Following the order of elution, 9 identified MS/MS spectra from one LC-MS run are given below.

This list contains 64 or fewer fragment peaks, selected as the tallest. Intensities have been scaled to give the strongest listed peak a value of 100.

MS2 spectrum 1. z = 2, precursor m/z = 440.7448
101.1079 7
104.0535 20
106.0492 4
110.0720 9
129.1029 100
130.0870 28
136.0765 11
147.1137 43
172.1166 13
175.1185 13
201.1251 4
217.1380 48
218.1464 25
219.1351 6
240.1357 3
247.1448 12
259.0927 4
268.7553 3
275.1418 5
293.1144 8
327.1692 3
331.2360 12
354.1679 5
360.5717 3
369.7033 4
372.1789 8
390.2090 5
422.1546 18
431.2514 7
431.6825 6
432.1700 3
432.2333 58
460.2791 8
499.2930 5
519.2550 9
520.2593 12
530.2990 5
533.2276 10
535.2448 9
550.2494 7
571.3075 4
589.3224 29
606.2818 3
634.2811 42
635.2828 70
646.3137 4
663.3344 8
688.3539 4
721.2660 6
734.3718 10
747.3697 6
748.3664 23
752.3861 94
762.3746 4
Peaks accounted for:
- y1, 147.1137
- y3, 331.2360
- y4, 460.2791
- y5, 589.3224
- y6, 752.3861
- b4, 550.2494
- b5, 663.3344
- b6, 734.3718
- y1-H2O, 129.1029
- y1-NH3, 130.0870
- y2-NH3, 201.1251
- y5-H2O, 571.3075
- b2-NH3, 275.1418
- b4-NH3, 533.2276
- b5-NH3, 646.3137
- a1, 101.1079
- prec-NH3 2+, 432.2333
- EE internal, 259.0927
- YE internal, 293.1144
- EEL-H2O internal, 354.1679
- EEL internal, 372.1789
- YEE internal, 422.1546
- YEEL internal, 535.2448
- imm(Y), 136.0765
Best match: KYEELAK
Match confidence: 0.99
Theoretical neutral mass: 879.4702 Da | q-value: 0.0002 | Order taken from the database: none
Further peaks fit a co-eluting peptide: MIDESQR, charge 2, m/z 439.71; its peaks: y1 175.1185, y3 390.2090, y4 519.2550, y5 634.2811, y6 747.3697

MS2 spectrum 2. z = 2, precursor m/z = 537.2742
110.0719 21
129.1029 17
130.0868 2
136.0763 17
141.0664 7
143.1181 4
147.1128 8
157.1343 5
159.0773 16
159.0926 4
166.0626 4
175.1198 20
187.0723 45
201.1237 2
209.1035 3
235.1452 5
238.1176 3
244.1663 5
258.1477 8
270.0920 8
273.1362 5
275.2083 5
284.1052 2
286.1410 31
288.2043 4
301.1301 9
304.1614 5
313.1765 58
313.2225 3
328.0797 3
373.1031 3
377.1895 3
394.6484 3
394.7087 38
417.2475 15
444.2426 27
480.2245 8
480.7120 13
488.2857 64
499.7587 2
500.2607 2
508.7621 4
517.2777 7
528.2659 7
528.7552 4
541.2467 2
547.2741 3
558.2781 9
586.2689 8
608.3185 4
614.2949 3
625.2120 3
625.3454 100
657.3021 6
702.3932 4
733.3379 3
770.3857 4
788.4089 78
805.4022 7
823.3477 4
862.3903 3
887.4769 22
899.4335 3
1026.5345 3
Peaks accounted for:
- y1, 175.1198
- y2, 304.1614
- y3, 417.2475
- y4, 488.2857
- y5, 625.3454
- y5 2+, 313.1765
- y6, 788.4089
- y6 2+, 394.7087
- y7, 887.4769
- y7 2+, 444.2426
- y8 2+, 508.7621
- b2, 187.0723
- b3, 286.1410
- b5, 586.2689
- b6, 657.3021
- b7, 770.3857
- b8, 899.4335
- y5-NH3, 608.3185
- y8-H2O 2+, 499.7587
- a2, 159.0773
- a3, 258.1477
- prec-H2O 2+, 528.2659
- HA internal, 209.1035
- YH-CO internal, 273.1362
- YH internal, 301.1301
- imm(H), 110.0719
- imm(Y), 136.0763
- y8-H2O 2+ 13C, 500.2607
Best match: GEVYHALER
Match confidence: 0.99
Theoretical neutral mass: 1072.5302 Da | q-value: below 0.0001 | Order taken from the database: none

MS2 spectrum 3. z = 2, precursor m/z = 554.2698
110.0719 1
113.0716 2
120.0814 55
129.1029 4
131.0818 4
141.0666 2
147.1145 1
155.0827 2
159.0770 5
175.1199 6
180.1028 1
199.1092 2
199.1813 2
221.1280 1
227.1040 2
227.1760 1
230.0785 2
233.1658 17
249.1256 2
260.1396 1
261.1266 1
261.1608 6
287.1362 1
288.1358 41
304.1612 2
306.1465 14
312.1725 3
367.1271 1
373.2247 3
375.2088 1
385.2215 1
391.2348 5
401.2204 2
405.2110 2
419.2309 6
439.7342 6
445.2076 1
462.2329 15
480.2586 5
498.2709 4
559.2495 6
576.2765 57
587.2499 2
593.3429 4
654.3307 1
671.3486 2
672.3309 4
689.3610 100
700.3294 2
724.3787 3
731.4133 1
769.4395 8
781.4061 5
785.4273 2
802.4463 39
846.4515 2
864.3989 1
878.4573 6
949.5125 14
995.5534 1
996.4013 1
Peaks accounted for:
- y1, 175.1199
- y4, 480.2586
- y5, 593.3429
- y6, 724.3787
- y7, 781.4061
- y8, 878.4573
- y8 2+, 439.7342
- b2, 230.0785
- b4-NH3, 367.1271
Best match: DNPGMLYAAR
Match confidence: 0.90
Theoretical neutral mass: 1106.5179 Da | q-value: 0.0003 | Order taken from the database: D1-N2, Y7-A9
Further peaks fit a co-eluting peptide: GTFIINGTER, charge 2, m/z 554.30; its peaks: b2 159.0770, y2 304.1612, b3 306.1465, y3 405.2110, b4 419.2309, y4 462.2329, y5 576.2765, y6 689.3610, y7 802.4463, y8 949.5125

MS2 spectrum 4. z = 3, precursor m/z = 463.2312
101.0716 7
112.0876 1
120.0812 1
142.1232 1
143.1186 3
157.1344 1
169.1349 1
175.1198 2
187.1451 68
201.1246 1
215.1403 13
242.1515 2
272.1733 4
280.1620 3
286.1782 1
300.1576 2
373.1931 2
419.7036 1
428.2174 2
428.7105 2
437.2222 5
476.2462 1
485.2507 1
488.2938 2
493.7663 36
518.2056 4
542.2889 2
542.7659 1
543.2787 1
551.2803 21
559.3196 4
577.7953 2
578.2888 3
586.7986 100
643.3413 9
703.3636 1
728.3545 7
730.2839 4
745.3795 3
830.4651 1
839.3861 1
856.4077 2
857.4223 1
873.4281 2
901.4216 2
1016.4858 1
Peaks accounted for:
- y4, 488.2938
- y5, 559.3196
- y5 2+, 280.1620
- b4, 518.2056
- b6, 730.2839
- imm(R-NH3), 112.0876
Best match: RMDDPDVAPMLK
Match confidence: 0.90
Theoretical neutral mass: 1386.6636 Da | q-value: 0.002 | Order taken from the database: R1-D4, P5-D6, P9-K12

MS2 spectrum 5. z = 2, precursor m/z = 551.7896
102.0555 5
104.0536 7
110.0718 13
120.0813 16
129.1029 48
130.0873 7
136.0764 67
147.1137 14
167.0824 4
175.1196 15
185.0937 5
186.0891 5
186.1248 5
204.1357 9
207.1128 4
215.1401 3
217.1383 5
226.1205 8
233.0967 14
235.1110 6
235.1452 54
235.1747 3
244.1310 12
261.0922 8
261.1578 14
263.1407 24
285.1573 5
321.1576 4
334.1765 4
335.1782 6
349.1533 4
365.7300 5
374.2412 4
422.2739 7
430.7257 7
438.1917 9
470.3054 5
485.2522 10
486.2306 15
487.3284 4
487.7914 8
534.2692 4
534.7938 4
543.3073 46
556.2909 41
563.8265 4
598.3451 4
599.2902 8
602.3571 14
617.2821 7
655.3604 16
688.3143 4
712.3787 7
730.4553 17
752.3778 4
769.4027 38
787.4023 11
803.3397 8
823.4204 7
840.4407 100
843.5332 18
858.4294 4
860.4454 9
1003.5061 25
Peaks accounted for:
- y1, 175.1196
- y3, 485.2522
- y4, 556.2909
- y5, 655.3604
- y6, 769.4027
- y7, 840.4407
- y8, 1003.5061
- b2, 263.1407
- b3, 334.1765
- y2-NH3, 321.1576
- y6-NH3, 752.3778
- y7-NH3, 823.4204
- a2, 235.1452
- AN internal, 186.0891
- YA-CO internal, 207.1128
- YA internal, 235.1110
- ANV internal, 285.1573
- YAN internal, 349.1533
- imm(F), 120.0813
- imm(Y), 136.0764
Best match: VYANVAFYR
Match confidence: 0.99
Theoretical neutral mass: 1101.5607 Da | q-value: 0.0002 | Order taken from the database: F7-Y8
Further peaks fit a co-eluting peptide: EMLKDLLNK, charge 2, m/z 552.31; its peaks: y1 147.1137, b2 261.0922, y2 261.1578, y3 374.2412, y4 487.3284, y5 602.3571, y7 843.5332

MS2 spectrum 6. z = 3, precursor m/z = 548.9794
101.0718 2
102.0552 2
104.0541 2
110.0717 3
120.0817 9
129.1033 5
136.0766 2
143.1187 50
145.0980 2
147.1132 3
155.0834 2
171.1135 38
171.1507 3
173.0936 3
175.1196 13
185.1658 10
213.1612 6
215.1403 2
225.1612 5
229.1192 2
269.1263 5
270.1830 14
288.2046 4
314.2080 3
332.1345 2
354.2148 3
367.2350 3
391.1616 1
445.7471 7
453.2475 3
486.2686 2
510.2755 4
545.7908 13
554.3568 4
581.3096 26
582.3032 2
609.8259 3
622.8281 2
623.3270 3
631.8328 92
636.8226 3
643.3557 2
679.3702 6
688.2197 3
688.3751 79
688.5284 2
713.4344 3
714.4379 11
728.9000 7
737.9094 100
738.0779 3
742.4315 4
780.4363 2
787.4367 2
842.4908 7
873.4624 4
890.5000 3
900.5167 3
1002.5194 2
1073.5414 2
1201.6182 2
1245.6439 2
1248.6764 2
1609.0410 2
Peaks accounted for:
- y1, 175.1196
- y7, 890.5000
- y7 2+, 445.7471
- y8 2+, 510.2755
- y9 2+, 545.7908
- y10 2+, 581.3096
- y11 2+, 631.8328
- y12 2+, 688.3751
- y13 2+, 737.9094
- y14 2+, 787.4367
- b2, 171.1135
- b3, 270.1830
- y5-NH3, 643.3557
- y6-NH3, 742.4315
- y7-NH3, 873.4624
- y8-NH3, 1002.5194
- y9-NH3, 1073.5414
- y11-NH3, 1245.6439
- y11-H2O 2+, 622.8281
- y12-H2O 2+, 679.3702
- y13-H2O 2+, 728.9000
- a2, 143.1187
- TA-CO internal, 145.0980
- TA-H2O internal, 155.0834
- TA internal, 173.0936
- VL-CO internal, 185.1658
- VL internal, 213.1612
- LT internal, 215.1403
- VE internal, 229.1192
- VLT internal, 314.2080
- ETVR internal, 486.2686
- imm(E), 102.0552
- imm(M), 104.0541
- y11-H2O 2+ 13C, 623.3270
Best match: AVVLTAAEMVETVRR
Match confidence: 0.99
Theoretical neutral mass: 1643.9029 Da | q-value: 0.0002 | Order taken from the database: M9-R14

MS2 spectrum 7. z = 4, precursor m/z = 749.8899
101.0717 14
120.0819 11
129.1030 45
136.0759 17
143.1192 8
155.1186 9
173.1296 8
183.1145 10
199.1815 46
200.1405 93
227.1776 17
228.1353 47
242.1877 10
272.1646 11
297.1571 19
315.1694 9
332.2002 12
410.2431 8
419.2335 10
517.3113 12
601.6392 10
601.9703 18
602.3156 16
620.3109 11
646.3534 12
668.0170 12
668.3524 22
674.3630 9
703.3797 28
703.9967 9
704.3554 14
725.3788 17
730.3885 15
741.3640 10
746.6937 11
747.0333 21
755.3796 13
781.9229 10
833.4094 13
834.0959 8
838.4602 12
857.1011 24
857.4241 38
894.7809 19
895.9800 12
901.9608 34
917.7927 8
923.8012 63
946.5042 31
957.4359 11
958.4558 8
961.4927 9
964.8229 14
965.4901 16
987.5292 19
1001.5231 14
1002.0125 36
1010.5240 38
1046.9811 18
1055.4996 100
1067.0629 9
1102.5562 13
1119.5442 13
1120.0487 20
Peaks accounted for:
- y5, 517.3113
- y7, 703.3797
- y10, 987.5292
- y11, 1102.5562
- y12 2+, 620.3109
- y18 2+, 957.4359
- y20 2+, 1055.4996
- y20 3+, 703.9967
- y21 2+, 1119.5442
- y21 3+, 746.6937
- y23 3+, 833.4094
- y24 3+, 857.1011
- y25 3+, 894.7809
- y26 3+, 923.8012
- y27 3+, 961.4927
- b2, 228.1353
- b3, 315.1694
- b6, 646.3534
- y20-NH3 2+, 1046.9811
- b3-H2O, 297.1571
- b4-H2O, 410.2431
- a2, 200.1405
- LK internal, 242.1877
- SLA internal, 272.1646
- LAF internal, 332.2002
- SLAF internal, 419.2335
- imm(F), 120.0819
- y21 3+ 13C, 747.0333
- y21 2+ 13C, 1120.0487
Best match: NLSLAFLKPVGETEEEHDGNIGETAIGR
Match confidence: 0.90
Theoretical neutral mass: 2995.4887 Da | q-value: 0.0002 | Order taken from the database: P9-V10, G11-E16, G19-I21, G22-E23, T24-R28

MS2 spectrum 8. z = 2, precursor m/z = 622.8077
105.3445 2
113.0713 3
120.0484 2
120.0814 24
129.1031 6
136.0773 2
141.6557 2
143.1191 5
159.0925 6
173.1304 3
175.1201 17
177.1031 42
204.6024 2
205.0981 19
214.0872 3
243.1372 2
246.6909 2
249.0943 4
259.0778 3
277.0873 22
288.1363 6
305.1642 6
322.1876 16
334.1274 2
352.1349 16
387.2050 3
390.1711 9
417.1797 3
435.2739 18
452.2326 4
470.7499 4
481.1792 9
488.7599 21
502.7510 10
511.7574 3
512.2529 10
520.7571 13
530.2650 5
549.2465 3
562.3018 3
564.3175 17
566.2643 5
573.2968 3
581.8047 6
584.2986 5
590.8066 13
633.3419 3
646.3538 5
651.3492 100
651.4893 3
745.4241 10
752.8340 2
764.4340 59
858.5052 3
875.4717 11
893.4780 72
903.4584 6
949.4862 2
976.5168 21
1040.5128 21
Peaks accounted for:
- y1, 175.1201
- y2, 322.1876
- y3, 435.2739
- y4, 564.3175
- y5, 651.3492
- y6, 764.4340
- y7, 893.4780
- y8, 1040.5128
- y8 2+, 520.7571
- b2, 205.0981
- b3, 352.1349
- b4, 481.1792
- y2-NH3, 305.1642
- y5-H2O, 633.3419
- y7-H2O, 875.4717
- y8-CH4SO, 976.5168
- y8-CH4SO 2+, 488.7599
- y8-H2O 2+, 511.7574
- b3-CH4SO, 288.1363
- b3-H2O, 334.1274
- b4-CH4SO, 417.1797
- b5-CH4SO, 530.2650
- a2, 177.1031
- prec-CH4SO 2+, 590.8066
- EL internal, 243.1372
- M[+15.9949]E-H2O internal, 259.0778
- M[+15.9949]E internal, 277.0873
- M[+15.9949]EL internal, 390.1711
- imm(F), 120.0814
Best match: GFM[+15.9949]ELSELFR
Match confidence: 0.99
Theoretical neutral mass: 1243.5907 Da | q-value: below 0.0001 | Order taken from the database: G1-F2

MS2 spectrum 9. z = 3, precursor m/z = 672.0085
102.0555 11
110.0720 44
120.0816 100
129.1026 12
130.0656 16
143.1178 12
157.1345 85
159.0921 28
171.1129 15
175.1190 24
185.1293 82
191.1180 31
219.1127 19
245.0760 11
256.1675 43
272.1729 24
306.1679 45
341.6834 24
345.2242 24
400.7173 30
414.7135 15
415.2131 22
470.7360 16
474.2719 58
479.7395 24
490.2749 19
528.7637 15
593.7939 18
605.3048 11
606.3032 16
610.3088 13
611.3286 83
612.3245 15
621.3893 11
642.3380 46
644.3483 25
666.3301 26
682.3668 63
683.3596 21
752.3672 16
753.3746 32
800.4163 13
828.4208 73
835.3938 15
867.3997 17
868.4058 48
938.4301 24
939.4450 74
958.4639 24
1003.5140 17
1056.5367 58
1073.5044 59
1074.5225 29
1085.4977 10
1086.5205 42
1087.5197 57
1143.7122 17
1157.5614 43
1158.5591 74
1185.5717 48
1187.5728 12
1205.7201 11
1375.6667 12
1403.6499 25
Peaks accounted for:
- y1, 175.1190
- y3, 345.2242
- y4, 474.2719
- y5, 611.3286
- y5 2+, 306.1679
- y6, 682.3668
- y6 2+, 341.6834
- y7 2+, 415.2131
- y8, 958.4639
- y8 2+, 479.7395
- y9, 1073.5044
- y10 2+, 593.7939
- b5, 642.3380
- b6, 828.4208
- b6 2+, 414.7135
- b8, 1056.5367
- b8 2+, 528.7637
- b9, 1185.5717
- b11, 1403.6499
- b13 2+, 835.3938
- y8-H2O 2+, 470.7360
- prec-NH3 3+, 666.3301
- VA-CO internal, 143.1178
- VA internal, 171.1129
- FA-CO internal, 191.1180
- FA internal, 219.1127
- DE internal, 245.0760
- imm(E), 102.0555
- imm(H), 110.0720
- imm(F), 120.0816
- imm(W), 159.0921
Best match: ADRIWWIDEFAHEVAR
Match confidence: 0.99
Theoretical neutral mass: 2012.9857 Da | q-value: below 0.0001 | Order taken from the database: A1-W5, V14-A15
Further peaks fit a co-eluting peptide: ALAFADFDAFPR, charge 2, m/z 670.84; its peaks: b2 185.1293, b3 256.1675, y2 272.1729, y4 490.2749, y5 605.3048, y7 867.3997

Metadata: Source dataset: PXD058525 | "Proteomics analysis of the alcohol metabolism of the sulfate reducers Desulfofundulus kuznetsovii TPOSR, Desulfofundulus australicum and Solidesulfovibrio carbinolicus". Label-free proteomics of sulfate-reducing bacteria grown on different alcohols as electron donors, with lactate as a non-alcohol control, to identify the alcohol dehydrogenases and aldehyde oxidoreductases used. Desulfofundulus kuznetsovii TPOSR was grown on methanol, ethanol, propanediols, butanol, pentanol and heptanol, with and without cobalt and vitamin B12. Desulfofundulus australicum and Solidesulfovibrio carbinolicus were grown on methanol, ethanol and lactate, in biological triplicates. Digestion of the proteins employed trypsin. The measurements used Orbitrap Exploris 480 as the mass spectrometer and HCD for fragmentation.